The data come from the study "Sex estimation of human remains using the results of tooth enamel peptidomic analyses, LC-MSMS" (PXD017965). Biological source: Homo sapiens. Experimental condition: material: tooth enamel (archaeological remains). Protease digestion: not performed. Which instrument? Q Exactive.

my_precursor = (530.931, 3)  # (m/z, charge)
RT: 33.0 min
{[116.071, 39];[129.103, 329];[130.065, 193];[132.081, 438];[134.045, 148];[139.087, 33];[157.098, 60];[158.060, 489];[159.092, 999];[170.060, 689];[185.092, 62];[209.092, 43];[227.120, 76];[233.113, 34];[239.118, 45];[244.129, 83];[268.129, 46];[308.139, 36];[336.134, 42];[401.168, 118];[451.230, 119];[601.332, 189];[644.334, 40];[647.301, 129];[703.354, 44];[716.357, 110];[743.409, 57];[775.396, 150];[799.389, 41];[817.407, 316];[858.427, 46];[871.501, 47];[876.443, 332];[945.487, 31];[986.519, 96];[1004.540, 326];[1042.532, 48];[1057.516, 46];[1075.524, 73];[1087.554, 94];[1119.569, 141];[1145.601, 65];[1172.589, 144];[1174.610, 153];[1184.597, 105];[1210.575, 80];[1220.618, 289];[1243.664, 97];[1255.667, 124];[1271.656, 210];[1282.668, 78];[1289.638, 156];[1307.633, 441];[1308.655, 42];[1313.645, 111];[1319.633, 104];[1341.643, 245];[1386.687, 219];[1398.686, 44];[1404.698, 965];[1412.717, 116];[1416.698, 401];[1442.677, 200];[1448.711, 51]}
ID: WPSTDKTKREEVD (confidence 99%)
Elemental formula: C68H107N19O25
Calculated monoisotopic mass: 1589.7686 Da
Species: Homo sapiens
Measured neutral mass: 1589.771 Da
Residues whose order the peaks leave open: P2-S3, R9-E11
Marked peaks: 134.045 (y1), 157.098 (PS-CO internal), 159.092 (W immonium), 185.092 (PS internal), 233.113 (y2), 244.129 (DK internal), 401.168 (PSTD internal), 647.301 (y5), 775.396 (y6), 858.427 (y7-H2O), 876.443 (y7), 1004.540 (y8), 1119.569 (y9), 1220.618 (y10), 1289.638 (y11-H2O), 1341.643 (b11-NH3), 1386.687 (y12-H2O), 1404.698 (y12)